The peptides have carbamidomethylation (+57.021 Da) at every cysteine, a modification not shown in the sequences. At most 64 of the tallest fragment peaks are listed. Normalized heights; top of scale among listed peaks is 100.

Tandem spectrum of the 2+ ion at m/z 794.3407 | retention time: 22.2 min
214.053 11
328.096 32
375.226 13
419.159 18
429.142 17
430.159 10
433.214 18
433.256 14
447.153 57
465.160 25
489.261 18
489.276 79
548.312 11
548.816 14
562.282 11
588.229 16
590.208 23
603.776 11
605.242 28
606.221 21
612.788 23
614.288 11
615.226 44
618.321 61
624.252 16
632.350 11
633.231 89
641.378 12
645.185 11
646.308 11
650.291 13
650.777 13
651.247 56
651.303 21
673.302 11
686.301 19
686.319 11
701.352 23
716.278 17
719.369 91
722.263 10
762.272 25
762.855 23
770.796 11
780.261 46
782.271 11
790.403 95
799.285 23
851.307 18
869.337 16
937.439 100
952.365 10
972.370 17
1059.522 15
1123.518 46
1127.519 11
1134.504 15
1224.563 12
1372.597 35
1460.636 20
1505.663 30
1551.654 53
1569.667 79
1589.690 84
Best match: ESM(ox)TWM(ox)ATEGGVTR (high, 99%)
Modifications: oxidation on M3 and oxidation on M6
Chemical formula: C64H102N18O25S2
Explained intensity: 48%
Protein match: Malonyl CoA-acyl carrier protein transacylase (CCNA_01746, A0A0H3C853)
Taxon: Caulobacter vibrioides
Interpreted peaks:
ion	m/z
b(4)-H2O	447.153
b(4)	465.160
y(5)	489.276
y(11)-H2O^2	603.776
y(11)^2	612.788
y(6)	618.321
b(5)-H2O	633.231
b(5)	651.247
y(12)^2	686.301
y(7)-H2O	701.352
y(7)	719.369
b(6)-H2O	780.261
y(8)	790.403
b(7)-H2O	851.307
y(9)	937.439
b(8)-H2O	952.365
y(10)-CH4SO	1059.522
y(10)	1123.518
y(11)	1224.563

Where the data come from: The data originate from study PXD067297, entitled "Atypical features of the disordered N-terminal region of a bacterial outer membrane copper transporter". Taxonomy: Caulobacter vibrioides NA1000. Sample conditions: strain: NA1000; medium: PYE. Protein cleavage by trypsin. Spectra were acquired on timsTOF Pro.